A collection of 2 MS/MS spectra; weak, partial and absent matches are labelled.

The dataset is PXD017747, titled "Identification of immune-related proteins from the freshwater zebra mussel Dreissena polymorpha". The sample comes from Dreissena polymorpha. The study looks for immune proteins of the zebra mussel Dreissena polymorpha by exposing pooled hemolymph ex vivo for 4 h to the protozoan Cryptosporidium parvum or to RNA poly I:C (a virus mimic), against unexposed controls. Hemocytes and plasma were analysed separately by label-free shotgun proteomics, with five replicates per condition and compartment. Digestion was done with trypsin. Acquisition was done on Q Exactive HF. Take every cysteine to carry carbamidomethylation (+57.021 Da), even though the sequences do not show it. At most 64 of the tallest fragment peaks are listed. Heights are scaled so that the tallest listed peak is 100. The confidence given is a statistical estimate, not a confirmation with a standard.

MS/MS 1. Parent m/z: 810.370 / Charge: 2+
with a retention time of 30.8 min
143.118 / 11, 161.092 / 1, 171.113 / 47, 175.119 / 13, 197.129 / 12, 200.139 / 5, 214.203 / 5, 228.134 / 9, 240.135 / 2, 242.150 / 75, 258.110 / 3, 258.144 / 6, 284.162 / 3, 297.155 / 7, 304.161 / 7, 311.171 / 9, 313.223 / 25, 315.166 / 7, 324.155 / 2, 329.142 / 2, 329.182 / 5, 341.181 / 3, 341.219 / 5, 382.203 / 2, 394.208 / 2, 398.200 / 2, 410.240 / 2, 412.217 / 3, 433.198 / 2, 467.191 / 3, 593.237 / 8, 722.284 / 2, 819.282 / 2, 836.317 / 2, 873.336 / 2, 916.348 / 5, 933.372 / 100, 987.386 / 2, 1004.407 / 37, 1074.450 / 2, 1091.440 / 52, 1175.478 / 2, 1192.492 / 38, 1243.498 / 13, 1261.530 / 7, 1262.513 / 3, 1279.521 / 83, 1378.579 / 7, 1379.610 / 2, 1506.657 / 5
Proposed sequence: IGAVSTSAPNECEER
Match probability: 75%
Assignments: 175.119 = y1, 304.161 = y2, 433.198 = y3, 593.237 = y4, 722.284 = y5, 836.317 = y6, 933.372 = y7, 467.191 = y7^2, 1004.407 = y8, 1091.440 = y9, 1192.492 = y10, 1279.521 = y11, 1378.579 = y12, 1506.657 = y14, 171.113 = b2, 242.150 = b3, 341.219 = b4, 819.282 = y6-NH3, 916.348 = y7-NH3, 987.386 = y8-NH3, 1175.478 = y10-NH3, 1262.513 = y11-NH3, 410.240 = b5-H2O, 143.118 = a2, 313.223 = a4, 228.134 = int GAV, 240.135 = int AVS-H2O, 258.144 = int AVS, 315.166 = int GAVS

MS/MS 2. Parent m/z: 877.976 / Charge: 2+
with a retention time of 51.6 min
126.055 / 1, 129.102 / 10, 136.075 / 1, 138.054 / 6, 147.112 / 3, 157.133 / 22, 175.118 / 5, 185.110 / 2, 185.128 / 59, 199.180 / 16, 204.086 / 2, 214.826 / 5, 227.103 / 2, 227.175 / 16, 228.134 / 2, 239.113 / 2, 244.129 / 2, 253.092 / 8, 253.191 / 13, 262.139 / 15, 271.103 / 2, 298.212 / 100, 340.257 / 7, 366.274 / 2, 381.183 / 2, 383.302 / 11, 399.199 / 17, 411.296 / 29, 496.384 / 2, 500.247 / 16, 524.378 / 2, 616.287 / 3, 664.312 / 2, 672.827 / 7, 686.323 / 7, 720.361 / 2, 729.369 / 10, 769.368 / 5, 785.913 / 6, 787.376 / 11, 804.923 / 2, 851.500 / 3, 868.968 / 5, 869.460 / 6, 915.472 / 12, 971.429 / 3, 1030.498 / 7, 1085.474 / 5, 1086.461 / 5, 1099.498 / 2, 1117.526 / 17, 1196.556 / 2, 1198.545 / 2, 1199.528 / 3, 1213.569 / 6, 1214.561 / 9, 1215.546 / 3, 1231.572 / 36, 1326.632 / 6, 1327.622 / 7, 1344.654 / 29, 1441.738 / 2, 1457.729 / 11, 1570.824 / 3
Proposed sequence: ALLLLNSDKTWTHDK
Match probability: 75%
Assignments: 147.112 = y1, 262.139 = y2, 399.199 = y3, 500.247 = y4, 686.323 = y5, 787.376 = y6, 915.472 = y7, 1030.498 = y8, 1117.526 = y9, 1231.572 = y10, 616.287 = y10^2, 1344.654 = y11, 672.827 = y11^2, 1457.729 = y12, 729.369 = y12^2, 1570.824 = y13, 785.913 = y13^2, 185.128 = b2, 298.212 = b3, 411.296 = b4, 524.378 = b5, 804.923 = b14^2, 129.102 = y1-H2O, 244.129 = y2-H2O, 381.183 = y3-H2O, 769.368 = y6-H2O, 1213.569 = y10-H2O, 1326.632 = y11-H2O, 1327.622 = y11-NH3, 664.312 = y11-NH3^2, 720.361 = y12-H2O^2, 157.133 = a2, 383.302 = a4, 496.384 = a5, 868.968 = parent-H2O^2, 869.460 = parent-NH3^2, 199.180 = int LL-CO, 227.175 = int LL, 228.134 = int LN, 239.113 = int TH, 253.092 = int HD, 340.257 = int LLL